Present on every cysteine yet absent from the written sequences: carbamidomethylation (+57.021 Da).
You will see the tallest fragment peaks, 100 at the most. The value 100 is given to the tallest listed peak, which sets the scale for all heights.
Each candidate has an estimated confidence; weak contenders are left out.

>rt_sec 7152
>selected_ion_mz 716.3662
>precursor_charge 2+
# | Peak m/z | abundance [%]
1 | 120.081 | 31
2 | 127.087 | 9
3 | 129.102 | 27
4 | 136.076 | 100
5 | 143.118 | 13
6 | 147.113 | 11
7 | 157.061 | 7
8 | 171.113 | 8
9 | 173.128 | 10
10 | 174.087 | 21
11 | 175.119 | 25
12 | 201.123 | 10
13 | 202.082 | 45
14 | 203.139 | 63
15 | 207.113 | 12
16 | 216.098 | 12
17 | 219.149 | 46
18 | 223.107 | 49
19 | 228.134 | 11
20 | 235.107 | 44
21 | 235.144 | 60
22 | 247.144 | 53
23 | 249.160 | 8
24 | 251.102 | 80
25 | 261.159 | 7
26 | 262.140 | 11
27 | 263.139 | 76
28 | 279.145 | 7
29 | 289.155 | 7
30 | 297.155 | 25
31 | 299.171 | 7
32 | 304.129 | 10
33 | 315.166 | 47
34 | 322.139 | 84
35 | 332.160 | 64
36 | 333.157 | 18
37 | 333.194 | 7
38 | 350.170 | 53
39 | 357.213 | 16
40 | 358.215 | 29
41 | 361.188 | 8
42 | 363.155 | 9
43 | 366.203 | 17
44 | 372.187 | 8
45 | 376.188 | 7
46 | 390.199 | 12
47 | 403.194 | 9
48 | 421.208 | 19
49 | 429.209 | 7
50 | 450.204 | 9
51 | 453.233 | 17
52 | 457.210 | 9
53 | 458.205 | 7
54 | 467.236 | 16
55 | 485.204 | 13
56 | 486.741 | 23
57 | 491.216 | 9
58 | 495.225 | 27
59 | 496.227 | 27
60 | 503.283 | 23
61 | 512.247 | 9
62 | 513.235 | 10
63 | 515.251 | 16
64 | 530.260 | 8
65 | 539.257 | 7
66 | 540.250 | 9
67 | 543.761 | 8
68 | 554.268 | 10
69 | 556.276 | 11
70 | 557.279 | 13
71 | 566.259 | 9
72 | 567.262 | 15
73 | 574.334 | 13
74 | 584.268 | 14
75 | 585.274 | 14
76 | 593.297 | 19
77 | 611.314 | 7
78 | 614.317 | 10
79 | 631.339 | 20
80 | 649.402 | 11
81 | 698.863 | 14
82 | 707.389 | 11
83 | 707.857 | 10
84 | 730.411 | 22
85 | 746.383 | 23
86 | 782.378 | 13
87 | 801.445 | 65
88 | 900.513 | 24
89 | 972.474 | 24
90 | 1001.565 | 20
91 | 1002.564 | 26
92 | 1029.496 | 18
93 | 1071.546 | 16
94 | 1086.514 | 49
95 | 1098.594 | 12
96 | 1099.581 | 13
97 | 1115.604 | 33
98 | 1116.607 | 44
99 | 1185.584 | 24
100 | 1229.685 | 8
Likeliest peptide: FVVGGPQ[Deamidated]GDAGLTGR
Match confidence: near certain
Competing matches: n/a
Modifications: deamidation on Q7
Elemental formula: C62H98N18O21
Theoretical neutral mass: 1430.7154 Da
Share of listed intensity explained: 18%
Backbone bonds with an ion: 7 of 14
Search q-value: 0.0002
Labelled peaks: 120.081 imm. F, 175.119 y1, 219.149 a2, 247.144 b2, 429.209 y9-H2O++, 486.741 y10++, 515.251 y11++, 543.761 y12++, 574.334 y6, 593.297 y13++, 707.857 precursor-NH3++, 746.383 y8, 972.474 y10, 1029.496 y11, 1086.514 y12, 1185.584 y13

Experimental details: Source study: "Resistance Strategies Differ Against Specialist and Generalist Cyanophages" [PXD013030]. Proteolysis was carried out with trypsin. Mass spectrometer Q Exactive, fragmentation HCD.